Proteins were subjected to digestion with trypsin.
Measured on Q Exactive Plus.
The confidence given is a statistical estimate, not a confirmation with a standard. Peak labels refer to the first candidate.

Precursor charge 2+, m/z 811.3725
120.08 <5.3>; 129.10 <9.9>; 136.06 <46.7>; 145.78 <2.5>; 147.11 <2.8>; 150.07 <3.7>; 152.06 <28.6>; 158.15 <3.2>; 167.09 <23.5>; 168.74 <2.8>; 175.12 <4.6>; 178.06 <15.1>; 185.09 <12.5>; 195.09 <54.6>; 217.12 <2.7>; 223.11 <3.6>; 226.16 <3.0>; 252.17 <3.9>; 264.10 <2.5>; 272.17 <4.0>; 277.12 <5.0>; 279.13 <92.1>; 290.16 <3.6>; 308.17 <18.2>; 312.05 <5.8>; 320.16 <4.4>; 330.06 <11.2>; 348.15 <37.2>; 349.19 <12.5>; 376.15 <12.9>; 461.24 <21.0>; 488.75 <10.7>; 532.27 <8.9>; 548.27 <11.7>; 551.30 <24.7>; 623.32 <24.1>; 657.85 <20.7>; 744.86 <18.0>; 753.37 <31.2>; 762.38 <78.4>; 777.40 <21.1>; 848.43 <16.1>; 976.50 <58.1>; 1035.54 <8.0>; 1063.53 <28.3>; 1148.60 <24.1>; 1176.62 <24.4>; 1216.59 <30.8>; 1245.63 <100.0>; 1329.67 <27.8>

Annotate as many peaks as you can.
279.13  y2 +PY
195.09  b2 +GH
308.17  b3 +L
551.30  b5 +SR
777.40  b7 +PE
848.43  b8 +A
976.50  b9 +Q
488.75  b9++
1063.53  b10 +S
532.27  b10++
1176.62  b11 +L
348.15  y3-H3PO4
461.24  y4-H3PO4
548.27  y5-H3PO4
1216.59  y11-H3PO4
1329.67  y12-H3PO4
290.16  b3-H2O
1245.63  b12-H3PO4
623.32  b12-H3PO4++
762.38  precursor-H3PO4++

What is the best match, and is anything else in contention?
GHLSRPEAQSLS(ph)PY
Reliability: almost certain
Runners-up: none close

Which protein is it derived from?
Metastasis-associated protein MTA2 (MTA2, O94776), residues 424 to 437.

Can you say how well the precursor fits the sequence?
Calculation gives m/z 811.3721, hence an error of +0.4 ppm.

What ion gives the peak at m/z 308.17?
The ion at m/z 308.17 is b3, corresponding to the first 3 residues (GHL), charge 1+.